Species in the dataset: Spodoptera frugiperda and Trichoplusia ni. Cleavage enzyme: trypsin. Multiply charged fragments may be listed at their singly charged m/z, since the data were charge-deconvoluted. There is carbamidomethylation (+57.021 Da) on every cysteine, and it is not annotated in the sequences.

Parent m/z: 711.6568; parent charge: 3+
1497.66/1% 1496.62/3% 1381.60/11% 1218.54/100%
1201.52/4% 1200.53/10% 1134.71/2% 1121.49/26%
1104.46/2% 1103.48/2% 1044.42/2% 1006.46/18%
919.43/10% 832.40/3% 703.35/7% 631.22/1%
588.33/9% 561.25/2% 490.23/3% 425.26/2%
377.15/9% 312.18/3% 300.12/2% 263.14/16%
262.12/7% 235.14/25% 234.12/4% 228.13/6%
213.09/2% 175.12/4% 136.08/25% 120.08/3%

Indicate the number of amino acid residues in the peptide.
Number of residues: 17.

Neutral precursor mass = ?
2131.949 Da [(m/z − 1.00728) × 3].

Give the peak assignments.
m/z 175.12: y1+ +R
m/z 312.18: y2+ +H
m/z 425.26: y3+ +I
m/z 588.33: y4+ +Y
m/z 703.35: y5+ +D
m/z 832.40: y6+ +E
m/z 919.43: y7+ +S
m/z 1006.46: y8+ +S
m/z 1121.49: y9+ +N[Deamidated]
m/z 561.25: y9++
m/z 1218.54: y10+ +P
m/z 1381.60: y11+ +Y
m/z 1496.62: y12+ +D
m/z 263.14: b2+ +YV
m/z 1103.48: y9-H2O+
m/z 1104.46: y9-NH3+
m/z 1200.53: y10-H2O+
m/z 1201.52: y10-NH3+
m/z 235.14: a2+
m/z 213.09: int(PN[Deamidated])
m/z 228.13: int(IN)
m/z 234.12: int(NF-CO)
m/z 262.12: int(NF)
m/z 300.12: int(PN[Deamidated]S)
m/z 377.15: int(NFD)
m/z 631.22: int(PN[Deamidated]SSED)
m/z 120.08: immonium F
m/z 136.08: immonium Y

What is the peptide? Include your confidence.
YVINFDYPN[Deamidated]SSEDYIHR
Probability: 99%

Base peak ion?
m/z 1218.54 is due to y10+, that is, the last 10 residues (PNSSEDYIHR), charge 1+.

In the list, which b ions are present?
b2.

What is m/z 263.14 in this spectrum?
m/z 263.14 is assigned as b2+, that is, the first 2 residues (YV), charge 1+.

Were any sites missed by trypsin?
Count: 0.